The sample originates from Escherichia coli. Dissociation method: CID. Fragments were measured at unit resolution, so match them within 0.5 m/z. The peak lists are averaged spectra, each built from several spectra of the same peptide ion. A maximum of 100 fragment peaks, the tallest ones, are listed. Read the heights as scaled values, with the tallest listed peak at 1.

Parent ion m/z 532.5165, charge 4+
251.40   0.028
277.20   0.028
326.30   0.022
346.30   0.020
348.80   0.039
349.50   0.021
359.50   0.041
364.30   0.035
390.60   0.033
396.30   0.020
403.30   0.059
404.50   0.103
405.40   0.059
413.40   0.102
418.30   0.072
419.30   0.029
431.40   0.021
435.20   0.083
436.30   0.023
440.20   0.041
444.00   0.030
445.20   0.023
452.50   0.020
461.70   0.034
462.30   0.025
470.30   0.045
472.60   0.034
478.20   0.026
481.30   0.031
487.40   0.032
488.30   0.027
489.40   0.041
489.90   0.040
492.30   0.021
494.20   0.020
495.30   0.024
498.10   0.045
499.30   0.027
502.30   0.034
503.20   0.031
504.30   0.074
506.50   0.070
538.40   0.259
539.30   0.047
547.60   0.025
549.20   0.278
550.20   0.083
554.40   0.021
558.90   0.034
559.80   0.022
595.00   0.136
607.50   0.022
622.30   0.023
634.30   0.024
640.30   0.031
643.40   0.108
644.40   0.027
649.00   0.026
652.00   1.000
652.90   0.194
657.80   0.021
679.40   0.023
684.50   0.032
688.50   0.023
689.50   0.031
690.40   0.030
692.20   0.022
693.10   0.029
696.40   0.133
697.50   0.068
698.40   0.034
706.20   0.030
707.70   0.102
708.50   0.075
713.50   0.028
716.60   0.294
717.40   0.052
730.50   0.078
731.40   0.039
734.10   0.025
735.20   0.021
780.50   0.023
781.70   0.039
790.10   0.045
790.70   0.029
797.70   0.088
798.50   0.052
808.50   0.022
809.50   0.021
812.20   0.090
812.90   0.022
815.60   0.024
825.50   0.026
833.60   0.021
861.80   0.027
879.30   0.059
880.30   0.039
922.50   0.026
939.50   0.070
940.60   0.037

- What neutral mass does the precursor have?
  The m/z less the proton mass (1.00728), all multiplied by 4, is 2126.037 Da.

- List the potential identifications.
  HILANFENLPVAGEYM[Oxidation]HR
How sure: 99%

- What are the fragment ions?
  413.40 = b7^2, 435.20 = b4, 436.30 = b4 13C, 538.40 = y9^2, 549.20 = b5, 550.20 = b5 13C, 595.00 = y10^2, 622.30 = y4, 652.00 = y11^2, 696.40 = b6, 697.50 = b6 13C, 716.60 = y12^2, 879.30 = y7, 880.30 = y7 13C

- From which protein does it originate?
  Quinone-dependent D-lactate dehydrogenase (dld, P06149), residues 295 to 312.

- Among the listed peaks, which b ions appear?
  b4, b5, b6 and b7.

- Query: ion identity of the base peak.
  That peak, m/z 652.00, is y11^2: the last 11 residues (NLPVAGEYMHR), charge 2+.